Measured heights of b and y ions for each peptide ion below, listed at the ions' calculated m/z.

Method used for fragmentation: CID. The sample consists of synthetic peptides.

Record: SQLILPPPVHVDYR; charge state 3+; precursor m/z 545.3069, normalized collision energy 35
175.119	1	y1
216.098	24	b2
227.108	4	y3^2+
329.182	33	b3
338.182	80	y2
345.172	3	y5^2+
442.266	45	b4
443.233	15	y7^2+
453.209	3	y3
491.759	20	y8^2+
540.285	1	y9^2+
552.278	1	y4
555.350	25	b5
591.356	1	b11^2+
596.827	86	y10^2+
648.869	7	b12^2+
652.403	1	b6
653.369	71	y11^2+
689.337	3	y5
709.911	100	y12^2+
730.401	1	b13^2+
749.456	1	b7
788.405	1	y6
846.508	1	b8
885.458	8	y7
945.577	1	b9
982.510	2	y8
1079.563	2	y9
1082.636	1	b10

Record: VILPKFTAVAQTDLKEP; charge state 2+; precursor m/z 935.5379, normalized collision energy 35
326.244	1	b3
373.208	2	y3
451.235	1	y8^2+
485.310	1	b9^2+
486.292	7	y4
536.288	1	y10^2+
635.382	1	b12^2+
660.346	1	y12^2+
698.460	2	b6
702.367	2	y6
724.393	2	y13^2+
749.437	4	b14^2+
772.920	18	y14^2+
799.508	3	b7
813.485	10	b15^2+
829.462	10	y15^2+
830.425	1	y7
870.545	8	b8
878.006	100	b16^2+
901.463	11	y8
969.613	5	b9
1000.531	2	y9
1040.650	4	b10
1071.568	1	y10
1168.709	4	b11
1172.616	4	y11
1269.757	3	b12
1319.684	2	y12
1384.783	8	b13
1447.779	1	y13
1497.868	5	b14
1544.832	4	y14
1625.963	1	b15
1657.916	1	y15

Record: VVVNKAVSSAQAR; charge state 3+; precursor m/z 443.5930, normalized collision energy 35
175.119	9	y1
187.611	2	y3^2+
199.144	100	b2
223.130	3	y4^2+
246.156	9	y2
266.646	12	y5^2+
270.679	2	b5^2+
298.213	9	b3
306.197	6	b6^2+
310.162	43	y6^2+
355.732	30	b7^2+
359.696	5	y7^2+
374.215	38	y3
395.214	3	y8^2+
399.248	15	b8^2+
412.255	5	b4
442.764	1	b9^2+
445.252	5	y4
459.262	10	y9^2+
478.282	10	b10^2+
532.284	36	y5
540.350	5	b5
542.311	8	b11^2+
565.817	33	y11^2+
577.830	3	b12^2+
611.388	31	b6
615.352	47	y12^2+
619.316	63	y6
710.456	34	b7
718.384	6	y7
789.421	7	y8
797.488	7	b8
884.520	1	b9
917.516	1	y9
955.557	1	b10

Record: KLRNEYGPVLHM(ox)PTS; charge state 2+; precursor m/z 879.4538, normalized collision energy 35
304.150	5	y3
398.287	5	b3
400.702	1	y7^2+
431.233	1	b7^2+
451.186	8	y4
479.759	1	b8^2+
512.330	2	b4
529.293	1	b9^2+
559.271	1	y10^2+
585.835	2	b10^2+
588.245	10	y5
623.792	1	y11^2+
641.373	13	b5
654.365	30	b11^2+
680.814	1	y12^2+
701.329	7	y6
727.882	100	b12^2+
758.864	5	y13^2+
776.409	5	b13^2+
800.397	1	y7
804.436	16	b6
815.406	10	y14^2+
826.932	16	b14^2+
861.458	16	b7
897.450	3	y8
954.471	7	y9
958.510	1	b8
1057.579	25	b9
1117.535	7	y10
1170.663	37	b10
1246.577	1	y11
1307.722	33	b11
1360.620	2	y12
1454.757	9	b12
1516.721	1	y13
1629.805	1	y14

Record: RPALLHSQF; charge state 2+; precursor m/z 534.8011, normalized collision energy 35
166.086	9	y1
254.161	4	b2
276.187	13	b5^2+
294.145	11	y2
316.164	2	y5^2+
325.198	4	b3
344.716	16	b6^2+
381.177	7	y3
388.232	18	b7^2+
408.224	2	y7^2+
438.282	29	b4
452.262	100	b8^2+
456.751	5	y8^2+
518.236	17	y4
551.366	18	b5
631.320	5	y5
688.425	39	b6
744.404	1	y6
775.457	21	b7
815.441	4	y7
903.516	7	b8
912.494	5	y8

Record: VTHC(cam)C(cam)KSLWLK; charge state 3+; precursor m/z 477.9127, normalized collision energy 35
147.113	2	y1
201.123	10	b2
260.197	1	y2
280.184	1	y4^2+
323.700	1	y5^2+
338.182	2	b3
387.747	2	y6^2+
393.673	7	b6^2+
437.189	4	b7^2+
446.276	24	y3
467.763	3	y7^2+
493.731	1	b8^2+
498.213	1	b4
547.778	18	y8^2+
559.360	3	y4
586.771	24	b9^2+
616.307	100	y9^2+
643.313	16	b10^2+
646.392	7	y5
658.244	5	b5
666.831	47	y10^2+
774.487	1	y6
786.339	2	b6
873.371	1	b7
934.518	1	y7
986.455	1	b8
1094.549	1	y8

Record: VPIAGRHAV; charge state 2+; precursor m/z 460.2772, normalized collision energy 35
189.123	2	y2
197.128	8	b2
241.645	1	y4^2+
270.156	1	y5^2+
297.690	1	b6^2+
305.675	2	y6^2+
310.213	5	b3
326.182	1	y3
362.217	16	y7^2+
381.250	5	b4
410.743	100	y8^2+
438.271	1	b5
482.283	1	y4
539.305	19	y5
594.372	2	b6
610.342	40	y6
723.426	25	y7
731.431	3	b7
802.468	1	b8
820.479	3	y8

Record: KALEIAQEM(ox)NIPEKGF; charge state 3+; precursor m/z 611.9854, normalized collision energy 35
200.139	1	b2
223.108	2	y2
278.179	1	b5^2+
289.153	9	y5^2+
313.223	2	b3
345.695	1	y6^2+
351.203	3	y3
442.248	4	b8^2+
442.266	4	b4
476.234	4	y8^2+
480.245	2	y4
515.766	6	b9^2+
540.755	4	y9^2+
555.350	13	b5
572.787	14	b10^2+
577.298	100	y5
604.784	2	y10^2+
626.387	5	b6
629.329	90	b11^2+
640.303	7	y11^2+
677.855	1	b12^2+
690.382	2	y6
696.845	3	y12^2+
742.377	3	b13^2+
754.446	4	b7
761.366	1	y13^2+
804.425	4	y7
806.424	10	b14^2+
817.908	2	y14^2+
834.935	23	b15^2+
853.427	1	y15^2+
883.488	2	b8
951.460	1	y8
1030.524	1	b9
1080.503	1	y9
1144.567	2	b10
1208.562	1	y10
1257.651	5	b11

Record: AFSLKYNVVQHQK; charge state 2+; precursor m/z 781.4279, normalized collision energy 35
275.171	7	y2
306.145	12	b3
412.230	26	y3
419.229	8	b4
426.738	3	y7^2+
462.253	3	b8^2+
508.270	3	y8^2+
540.289	23	y4
547.324	10	b5
572.317	24	y9^2+
628.859	15	y10^2+
639.357	40	y5
644.346	16	b11^2+
672.375	39	y11^2+
708.375	93	b12^2+
710.387	32	b6
738.426	49	y6
824.430	10	b7
852.469	46	y7
923.499	21	b8
1015.532	100	y8
1022.567	26	b9
1143.627	26	y9
1150.625	25	b10
1256.711	2	y10
1287.684	24	b11
1343.743	4	y11
1415.743	8	b12

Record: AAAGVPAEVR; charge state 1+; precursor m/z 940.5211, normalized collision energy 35
271.140	5	b4
274.187	41	y2
370.208	15	b5
403.230	6	y3
467.261	4	b6
474.267	4	y4
538.298	7	b7
571.320	100	y5
667.341	26	b8
670.388	18	y6
727.410	38	y7
766.409	20	b9
798.447	38	y8
869.484	10	y9

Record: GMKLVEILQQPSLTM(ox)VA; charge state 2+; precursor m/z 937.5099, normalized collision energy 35
317.164	1	b3
336.159	2	y3
430.248	2	b4
437.206	4	y4
529.317	8	b5
550.291	1	y5
619.352	1	b11^2+
637.323	3	y6
658.359	8	b6
662.868	1	b12^2+
719.410	4	b13^2+
734.375	100	y7
771.443	39	b7
843.452	19	b15^2+
843.479	19	y15^2+
862.434	42	y8
884.527	40	b8
892.986	20	b16^2+
908.999	50	y16^2+
990.492	20	y9
1012.586	29	b9
1103.577	29	y10
1140.645	89	b10
1216.661	9	y11
1237.697	3	b11
1324.729	3	b12
1345.703	11	y12
1437.813	7	b13
1444.772	3	y13
1538.861	5	b14
1557.856	2	y14
1685.896	1	b15
1685.951	1	y15
1816.991	1	y16